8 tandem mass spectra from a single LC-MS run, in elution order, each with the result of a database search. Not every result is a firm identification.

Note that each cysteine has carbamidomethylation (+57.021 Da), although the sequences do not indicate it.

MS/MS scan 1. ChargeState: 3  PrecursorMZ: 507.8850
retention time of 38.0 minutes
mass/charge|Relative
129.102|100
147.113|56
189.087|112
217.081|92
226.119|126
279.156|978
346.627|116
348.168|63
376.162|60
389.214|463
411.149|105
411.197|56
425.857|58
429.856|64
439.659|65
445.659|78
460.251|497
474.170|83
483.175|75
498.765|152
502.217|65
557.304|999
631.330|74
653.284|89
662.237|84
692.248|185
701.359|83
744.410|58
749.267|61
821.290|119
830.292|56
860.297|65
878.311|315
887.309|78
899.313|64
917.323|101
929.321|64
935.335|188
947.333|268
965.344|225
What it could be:
1. SEPQPEEGSPAGGQK with an aluminium ion in place of three protons (+23.958 Da); the site is not settled, probability 0.90
Annotated peaks: 129.102 is y1-H2O, 147.113 is y1, 189.087 is a2, 217.081 is b2, 226.119 is int. PQ, 279.156 is y6 2+, 389.214 is y4, 411.197 is int. PAGGQ, 460.251 is y5, 557.304 is y6, 653.284 is y13 2+, 662.237 is int. PQPE(+23.96)EG, 692.248 is b6, 701.359 is y8, 821.290 is b7, 860.297 is b8-H2O, 878.311 is b8, 947.333 is b9-H2O, 965.344 is b9

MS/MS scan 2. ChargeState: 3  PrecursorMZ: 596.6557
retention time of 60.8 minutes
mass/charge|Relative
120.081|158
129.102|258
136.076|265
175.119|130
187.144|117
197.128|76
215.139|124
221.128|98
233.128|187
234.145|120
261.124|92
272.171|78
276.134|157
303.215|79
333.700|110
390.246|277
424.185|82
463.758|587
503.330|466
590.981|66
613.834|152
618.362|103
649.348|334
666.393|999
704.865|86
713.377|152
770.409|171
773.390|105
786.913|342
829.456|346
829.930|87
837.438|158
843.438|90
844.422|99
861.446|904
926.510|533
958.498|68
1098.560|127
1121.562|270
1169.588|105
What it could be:
1. LTFQAGDPYYISKRK picked at isotope +1, probability 0.90
Annotated peaks: 120.081 is immonium F, 129.102 is y1-H2O, 136.076 is immonium Y, 187.144 is a2, 197.128 is b2-H2O, 215.139 is b2, 303.215 is y2, 424.185 is int. PYY, 613.834 is y10 2+, 649.348 is y11 2+, 704.865 is y12-NH3 2+, 713.377 is y12 2+, 786.913 is y13 2+, 837.438 is y14 2+

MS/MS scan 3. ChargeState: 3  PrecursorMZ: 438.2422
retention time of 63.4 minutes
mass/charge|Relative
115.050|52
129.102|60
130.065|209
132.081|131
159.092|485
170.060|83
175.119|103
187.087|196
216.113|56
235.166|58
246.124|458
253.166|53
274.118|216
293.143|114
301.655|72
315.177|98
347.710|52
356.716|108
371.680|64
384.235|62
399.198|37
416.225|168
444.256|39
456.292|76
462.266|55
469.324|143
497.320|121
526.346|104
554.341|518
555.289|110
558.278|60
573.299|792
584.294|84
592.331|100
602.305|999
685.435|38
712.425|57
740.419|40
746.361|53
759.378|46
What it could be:
1. LRGGLGWE(-18.01)SSLR, probability 0.80
2. something else, probability 0.20
Annotated peaks: 159.092 is immonium W, 175.119 is y1, 253.166 is b2-NH3, 371.680 is y6-NH3 2+, 384.235 is b4, 444.256 is y4-H2O, 462.266 is y4, 469.324 is a5, 497.320 is b5, 526.346 is a6, 554.341 is b6, 555.289 is y5-H2O, 573.299 is y5, 712.425 is a7, 740.419 is b7, 759.378 is y6

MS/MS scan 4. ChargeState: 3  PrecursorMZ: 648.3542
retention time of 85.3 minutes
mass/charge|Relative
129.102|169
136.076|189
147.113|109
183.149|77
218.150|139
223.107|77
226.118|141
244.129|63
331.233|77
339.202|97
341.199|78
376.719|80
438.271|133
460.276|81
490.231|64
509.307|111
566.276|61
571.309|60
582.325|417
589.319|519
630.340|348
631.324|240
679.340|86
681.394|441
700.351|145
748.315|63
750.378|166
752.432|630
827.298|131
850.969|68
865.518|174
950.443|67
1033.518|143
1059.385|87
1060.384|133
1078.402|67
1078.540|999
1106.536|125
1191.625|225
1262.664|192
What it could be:
1. DKPLGAVALKSYE(-18.01)EELAK, probability 0.55
2. DKPLGAVALKSYEE(-18.01)ELAK, probability 0.20
3. DKPLGAVALKS(-18.01)YEEELAK, probability 0.10
4. something else, probability 0.15
Positional isomers that this scan does not fully resolve.
Annotated peaks (best match): 129.102 is y1-H2O, 136.076 is immonium Y, 147.113 is y1, 218.150 is y2, 226.118 is b2-H2O, 244.129 is b2, 331.233 is y3, 339.202 is int. PLGA, 341.199 is b7 2+, 376.719 is b8 2+, 438.271 is int. PLGAV, 460.276 is y4, 490.231 is int. KSYE(-18.01), 509.307 is int. PLGAVA, 571.309 is y5-H2O, 582.325 is b6, 589.319 is y5, 681.394 is b7, 700.351 is y6, 752.432 is b8, 865.518 is b9, 950.443 is y8, 1078.540 is y9, 1191.625 is y10, 1262.664 is y11

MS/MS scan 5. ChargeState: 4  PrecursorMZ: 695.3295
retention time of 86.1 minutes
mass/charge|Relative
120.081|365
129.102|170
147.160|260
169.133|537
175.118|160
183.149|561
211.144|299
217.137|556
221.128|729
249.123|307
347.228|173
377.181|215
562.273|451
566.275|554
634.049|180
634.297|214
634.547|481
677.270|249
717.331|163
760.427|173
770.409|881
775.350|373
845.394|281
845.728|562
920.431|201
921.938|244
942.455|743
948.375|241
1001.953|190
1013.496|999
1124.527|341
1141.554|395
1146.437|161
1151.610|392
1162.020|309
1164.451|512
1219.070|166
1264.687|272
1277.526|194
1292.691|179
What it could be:
1. LMPLSSFCSAFHQATYNKQ(+0.98)PMYR, probability 0.40
2. LMPLSSFCSAFHQATYN(+0.98)KQPMYR, probability 0.25
3. LMPLSSFCSAFHQ(+0.98)ATYNKQPMYR, probability 0.10
4. something else, probability 0.25
Positional isomers that this scan does not fully resolve.
Annotated peaks (best match): 120.081 is immonium F, 175.118 is y1, 217.137 is a2, 562.273 is y13 3+, 566.275 is y4, 634.297 is y21 4+, 634.547 is y21 4+ 13C, 717.331 is y17 3+, 775.350 is y19 3+, 845.394 is y21 3+, 845.728 is y21 3+ 13C, 920.431 is y7-NH3, 921.938 is y15 2+, 1001.953 is y16 2+, 1219.070 is y20 2+

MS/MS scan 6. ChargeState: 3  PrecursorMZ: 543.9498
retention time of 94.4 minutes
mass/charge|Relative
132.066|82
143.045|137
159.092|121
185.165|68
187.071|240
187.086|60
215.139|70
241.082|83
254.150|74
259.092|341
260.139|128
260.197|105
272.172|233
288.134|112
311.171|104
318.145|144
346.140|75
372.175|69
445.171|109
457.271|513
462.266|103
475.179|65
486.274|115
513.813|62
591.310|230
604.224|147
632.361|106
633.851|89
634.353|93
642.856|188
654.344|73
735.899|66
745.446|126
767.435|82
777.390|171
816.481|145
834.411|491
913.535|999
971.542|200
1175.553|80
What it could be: unknown

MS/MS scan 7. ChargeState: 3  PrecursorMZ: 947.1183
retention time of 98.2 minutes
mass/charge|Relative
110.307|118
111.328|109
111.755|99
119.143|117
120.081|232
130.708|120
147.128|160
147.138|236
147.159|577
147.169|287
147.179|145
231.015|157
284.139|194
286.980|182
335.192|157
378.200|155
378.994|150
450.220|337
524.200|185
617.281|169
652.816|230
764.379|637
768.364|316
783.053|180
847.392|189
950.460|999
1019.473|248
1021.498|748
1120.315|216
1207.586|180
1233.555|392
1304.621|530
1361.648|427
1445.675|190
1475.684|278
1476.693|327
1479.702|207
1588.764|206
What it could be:
1. EAAFNKGETAMTINGPWAWSNIDTSK, probability 0.90
Error: +1.7 ppm | Peptide ends: one end was not made by the enzyme
Annotated peaks: 120.081 is immonium F, 284.139 is int. PW, 335.192 is y3, 450.220 is y4, 617.281 is b12-H2O 2+, 652.816 is y11 2+, 764.379 is y7, 768.364 is b15 2+, 847.392 is b8, 950.460 is y8, 1019.473 is b10, 1021.498 is y9, 1207.586 is y10, 1233.555 is b12-H2O, 1304.621 is y11, 1361.648 is y12, 1475.684 is y13, 1476.693 is y13 13C, 1588.764 is y14

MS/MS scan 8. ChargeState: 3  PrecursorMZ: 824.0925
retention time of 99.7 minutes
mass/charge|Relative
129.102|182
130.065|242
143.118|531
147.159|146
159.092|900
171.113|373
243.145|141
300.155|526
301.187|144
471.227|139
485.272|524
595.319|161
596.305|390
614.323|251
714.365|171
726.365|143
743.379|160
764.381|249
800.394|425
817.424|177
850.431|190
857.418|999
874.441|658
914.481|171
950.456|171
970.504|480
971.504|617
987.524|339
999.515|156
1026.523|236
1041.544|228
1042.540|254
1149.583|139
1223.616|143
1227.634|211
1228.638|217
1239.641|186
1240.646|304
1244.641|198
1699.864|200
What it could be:
1. (+42.01)-VEVQNKPM(+15.99)IEWALGGFQPSGPK, probability 0.45
2. VEVQNK(+42.01)PM(+15.99)IEWALGGFQPSGPK, probability 0.40
Positional isomers that this scan does not fully resolve.
Annotated peaks (best match): 129.102 is y1-H2O, 143.118 is int. LG-CO, 159.092 is immonium W, 171.113 is int. LG, 243.145 is int. NK, 301.187 is y3, 485.272 is y5, 595.319 is y6-H2O, 596.305 is y6-NH3, 743.379 is y7-NH3, 800.394 is y8-NH3, 817.424 is y8, 857.418 is y9-NH3, 874.441 is y9, 970.504 is y10-NH3, 987.524 is y10, 1041.544 is y11-NH3, 1042.540 is y11-NH3 13C, 1244.641 is y12

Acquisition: organism=Homo sapiens. Conditions of this sample: material: recombinant DNMT3A1 (1-427) in complex with H3Kc36me2 nucleosomes; treatment: EDC/sulfo-NHS cross-linking; extract: gel bands above DNMT3A1 1-427, tryptic digest. The peptides come from proteins digested with trypsin. Data acquired on Orbitrap Fusion Lumos.